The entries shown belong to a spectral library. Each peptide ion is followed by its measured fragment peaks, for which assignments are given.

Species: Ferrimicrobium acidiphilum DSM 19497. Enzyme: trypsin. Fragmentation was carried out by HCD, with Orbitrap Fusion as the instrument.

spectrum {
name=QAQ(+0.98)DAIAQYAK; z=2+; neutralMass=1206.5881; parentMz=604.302
[129.102,4.86] = y1-H2O+
[130.050,2.61]
[130.086,4.02] = y1-NH3+
[136.075,7.61] = imm(Y)
[147.112,9.74] = y1+
[154.097,4.57]
[155.081,13.85]
[172.108,12.99] = a2+
[173.388,5.70]
[173.406,2.25]
[182.092,9.82] = b2-H2O+
[183.076,10.94] = b2-NH3+
[200.103,16.30] = b2+
[218.150,13.59] = y2+
[227.066,3.17]
[245.076,7.83] = int. Q(+0.98)D
[284.124,2.93]
[298.103,3.77]
[311.135,4.31] = b3-H2O+
[312.119,10.89] = b3-NH3+
[313.188,3.28] = int. IAQ
[316.115,6.81] = int. AQ(+0.98)D
[329.145,3.96] = b3+
[341.163,2.38]
[363.166,4.03] = int. AQY
[381.143,3.40]
[381.214,22.89] = y3+
[383.192,3.30]
[399.146,2.26]
[409.135,7.20]
[426.162,11.91] = b4-H2O+
[427.146,40.55] = b4-NH3+
[470.188,2.96]
[480.174,2.89]
[491.263,3.31] = y4-H2O+
[492.246,7.17] = y4-NH3+
[497.200,8.06] = b5-H2O+
[498.185,25.15] = b5-NH3+
[509.273,12.13] = y4+
[515.212,2.28] = b5+
[547.286,2.82]
[563.280,3.87] = y5-NH3+
[565.263,4.36]
[580.310,71.09] = y5+
[580.415,2.46]
[586.291,3.51]
[595.298,100.00] = p-H2O++
[610.285,11.76] = b6-H2O+
[611.271,6.30] = b6-NH3+
[628.292,2.69] = b6+
[662.316,2.23]
[681.320,5.97] = b7-H2O+
[682.313,2.72]
[693.394,40.48] = y6+
[764.432,30.22] = y7+
[791.358,2.19]
[809.381,17.07] = b8-H2O+
[862.421,2.24]
[879.459,35.47] = y8+
[972.444,6.82] = b9-H2O+
[990.492,5.58] = y9-H2O+
[1008.501,39.33] = y9+
[1043.476,5.59] = b10-H2O+
[1079.537,12.38] = y10+
}
Confidence: 99%

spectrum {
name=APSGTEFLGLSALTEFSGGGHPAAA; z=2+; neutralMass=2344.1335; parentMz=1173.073
[161.418,11.08]
[173.383,44.14]
[173.402,100.00]
[181.129,9.08]
[183.334,9.20]
[234.110,11.67]
[329.183,29.64] = y4+
[343.162,13.65] = int. PSGT
[394.373,12.09]
[525.233,20.87] = b6-H2O+
[543.241,20.97] = b6+
[672.297,16.88] = b7-H2O+
[690.307,25.73] = b7+
[724.342,30.05] = y9+
[732.360,14.61]
[758.377,13.21]
[775.400,23.69] = a8+
[785.394,18.90] = b8-H2O+
[803.402,32.96] = b8+
[871.420,28.39] = y10+
[878.460,16.78]
[929.441,15.05]
[949.517,13.16]
[973.503,17.50] = b10+
[1000.465,29.35] = y11+
[1009.496,15.77]
[1044.481,25.83]
[1101.500,38.65] = y12+
[1129.058,15.04]
[1164.567,16.59] = p-NH3++
[1214.582,45.07] = y13+
[1215.589,45.14] = y13+ iso1
[1285.617,35.13] = y14+
[1287.616,16.14]
[1372.654,84.81] = y15+
[1485.732,26.34] = y16+
[1486.741,27.08] = y16+ iso1
[1542.328,15.67]
[1542.759,89.01] = y17+
[1655.843,28.86] = y18+
[1656.849,38.21] = y18+ iso1
[1657.818,15.83]
[1802.932,23.62] = y19+
[1803.901,30.69]
}
Confidence: 99%

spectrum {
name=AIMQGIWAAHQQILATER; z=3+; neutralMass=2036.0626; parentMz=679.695
[157.134,30.40] = a2+
[173.399,42.07]
[175.119,4.69] = y1+
[185.128,12.18] = b2+
[207.182,4.57]
[250.503,4.12]
[253.811,4.96]
[260.107,11.47] = int. MQ
[299.593,4.59]
[335.251,5.17]
[476.247,6.08] = y4+
[548.298,7.13] = y9++
[568.632,5.29]
[583.820,7.68] = y10++
[589.335,12.35] = y5+
[595.280,4.79]
[612.649,11.19]
[618.312,5.64]
[619.342,11.17] = y11++
[702.421,6.31] = y6+
[712.379,49.80] = y12++
[768.920,13.50] = y13++
[788.916,7.23] = y14-NH3++
[797.432,100.00] = y14++
[810.164,5.26]
[852.454,9.89] = y15-H2O++
[852.949,44.58] = y15-NH3++
[853.936,6.06]
[861.463,27.15] = y15++
[909.974,6.38]
[926.981,69.92] = y16++
[958.532,15.21] = y8+
[1095.595,15.17] = y9+
[1166.626,9.74] = y10+
}
Confidence: 99%

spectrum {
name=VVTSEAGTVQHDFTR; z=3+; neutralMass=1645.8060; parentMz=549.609
[141.037,3.96]
[147.851,19.37]
[171.149,56.20] = a2+
[173.395,22.41]
[199.144,18.64] = b2+
[201.125,5.58] = int. VT
[204.715,4.56]
[214.481,4.55]
[346.268,5.10]
[423.237,7.35] = y3+
[530.761,11.03] = y9++
[538.264,11.35] = y4+
[541.272,10.44]
[543.612,5.93] = p-H2O+++
[543.944,10.34] = p-NH3+++
[557.765,6.14] = y10-NH3++
[566.282,21.02] = y10++
[621.803,7.03] = y11-H2O++
[622.298,7.73] = y11-NH3++
[630.800,19.01] = y11++
[660.387,13.75]
[674.323,16.65] = y12++
[674.820,20.64] = y12++ iso1
[675.335,24.48]
[715.840,13.18] = y13-H2O++
[724.845,100.00] = y13++
[774.384,7.60] = y14++
[790.301,8.33]
[803.385,23.10] = y6+
[903.454,5.82]
[1003.497,8.54] = y8+
[1060.511,12.67] = y9+
[1132.550,10.94]
}
Confidence: 99%